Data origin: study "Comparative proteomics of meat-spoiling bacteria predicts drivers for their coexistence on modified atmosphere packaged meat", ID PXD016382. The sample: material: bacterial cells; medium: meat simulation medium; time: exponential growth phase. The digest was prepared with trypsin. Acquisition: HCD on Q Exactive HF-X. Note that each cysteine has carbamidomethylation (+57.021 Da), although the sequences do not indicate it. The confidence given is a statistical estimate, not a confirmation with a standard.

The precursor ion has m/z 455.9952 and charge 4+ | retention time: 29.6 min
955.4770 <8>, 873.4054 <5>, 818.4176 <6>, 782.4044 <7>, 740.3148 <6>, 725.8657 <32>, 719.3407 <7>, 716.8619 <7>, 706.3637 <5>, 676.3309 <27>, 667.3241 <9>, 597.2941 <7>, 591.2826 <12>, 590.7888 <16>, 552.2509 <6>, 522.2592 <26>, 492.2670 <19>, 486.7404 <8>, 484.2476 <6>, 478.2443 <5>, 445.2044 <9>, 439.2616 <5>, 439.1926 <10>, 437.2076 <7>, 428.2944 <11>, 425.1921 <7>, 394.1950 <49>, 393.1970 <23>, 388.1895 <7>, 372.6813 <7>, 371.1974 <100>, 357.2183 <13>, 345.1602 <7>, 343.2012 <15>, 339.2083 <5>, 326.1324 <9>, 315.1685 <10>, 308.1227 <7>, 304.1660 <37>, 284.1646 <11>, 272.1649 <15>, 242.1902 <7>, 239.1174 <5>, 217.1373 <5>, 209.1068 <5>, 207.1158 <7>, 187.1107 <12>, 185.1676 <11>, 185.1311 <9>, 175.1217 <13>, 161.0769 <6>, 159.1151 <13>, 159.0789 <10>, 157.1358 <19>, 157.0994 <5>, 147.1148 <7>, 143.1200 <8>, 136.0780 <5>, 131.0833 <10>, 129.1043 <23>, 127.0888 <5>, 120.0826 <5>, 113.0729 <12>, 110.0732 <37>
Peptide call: VSAIVGTHTHVQTADER
Conf.: 99%
Modifications: none
Chemical formula: C76H125N25O27
Calculated mass: 1819.9177 Da
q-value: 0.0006
Protein's organism: Brochothrix thermosphacta
Neutral mass: 1819.952 Da
Residues the ladder does not order: V1-S2, G6-T7, H8-T9, T13-D15
Explained peaks: {"y1+": 175.1217, "y2+": 304.1660, "y5+": 591.2826, "y6+": 719.3407, "y7+": 818.4176, "y8+": 955.4770, "y8++": 478.2443, "y10++": 597.2941, "y12++": 676.3309, "y13++": 725.8657, "y13+++": 484.2476, "y14++": 782.4044, "b2+": 187.1107, "y12-H2O++": 667.3241, "y13-H2O++": 716.8619, "a2+": 159.1151, "internal SAI": 272.1649, "immonium H": 110.0732}
Likely interfering peptide: GMHAVEDHVMSR [z=3] - b3+ 326.1324, y3+ 393.1970, y4+ 492.2670, b7+ 740.3148, y7+ 873.4054